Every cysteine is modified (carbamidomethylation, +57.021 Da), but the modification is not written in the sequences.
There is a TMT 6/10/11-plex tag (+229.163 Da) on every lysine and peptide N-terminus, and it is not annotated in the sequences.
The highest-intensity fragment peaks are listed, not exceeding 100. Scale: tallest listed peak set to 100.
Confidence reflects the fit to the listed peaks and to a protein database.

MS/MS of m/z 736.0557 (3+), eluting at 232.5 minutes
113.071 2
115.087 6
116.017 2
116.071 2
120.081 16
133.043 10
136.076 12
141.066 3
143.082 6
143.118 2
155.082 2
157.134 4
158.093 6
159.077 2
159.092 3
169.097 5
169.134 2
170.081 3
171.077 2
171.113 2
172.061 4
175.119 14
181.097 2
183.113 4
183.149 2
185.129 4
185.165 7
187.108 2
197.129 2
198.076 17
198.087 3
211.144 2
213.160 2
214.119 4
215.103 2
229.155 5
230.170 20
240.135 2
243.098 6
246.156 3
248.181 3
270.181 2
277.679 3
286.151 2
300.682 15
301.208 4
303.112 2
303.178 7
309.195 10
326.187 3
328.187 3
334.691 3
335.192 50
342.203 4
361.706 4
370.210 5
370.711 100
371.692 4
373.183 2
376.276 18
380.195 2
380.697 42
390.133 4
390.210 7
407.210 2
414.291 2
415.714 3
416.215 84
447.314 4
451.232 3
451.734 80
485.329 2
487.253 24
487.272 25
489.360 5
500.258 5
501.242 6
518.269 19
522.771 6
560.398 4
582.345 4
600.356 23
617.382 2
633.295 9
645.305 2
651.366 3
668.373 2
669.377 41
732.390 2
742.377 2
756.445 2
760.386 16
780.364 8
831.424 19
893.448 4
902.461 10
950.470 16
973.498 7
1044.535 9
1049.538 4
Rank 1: AGELCAAAALVGLFDQSGAR (99%)
PTMs: only the fixed ones | Formula: C92[13C]4H157N26[15N]O30S | Calculated mass: 2205.1415 Da | Precursor mass error: +1.7 ppm | Matched intensity: 30% | Cleavages seen: 18 of 19 | Residues the ladder does not order: G2-E3
Fragment annotation: 175.119 y1 | 246.156 y2 | 303.178 y3 | 390.210 y4 | 518.269 y5 | 633.295 y6 | 780.364 y7 | 893.448 y8 | 950.470 y9 | 1049.538 y10 | 301.208 b1 | 487.272 b3 | 600.356 b4 | 760.386 b5 | 831.424 b6 | 902.461 b7 | 973.498 b8 | 1044.535 b9 | 158.093 y1-NH3 | 286.151 y3-NH3 | 373.183 y4-NH3 | 500.258 y5-H2O | 501.242 y5-NH3 | 582.345 b4-H2O | 742.377 b5-H2O | 732.390 a5 | 214.119 AAA internal | 270.181 LVG internal | 303.112 CAA internal | 120.081 imm. F | 133.043 imm. C(cam) | 230.170 tag ion

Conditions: The sample was sourced from Emiliania huxleyi. Proteins were digested with trypsin. Peptides were fragmented with HCD and the spectra were recorded on Q Exactive HF.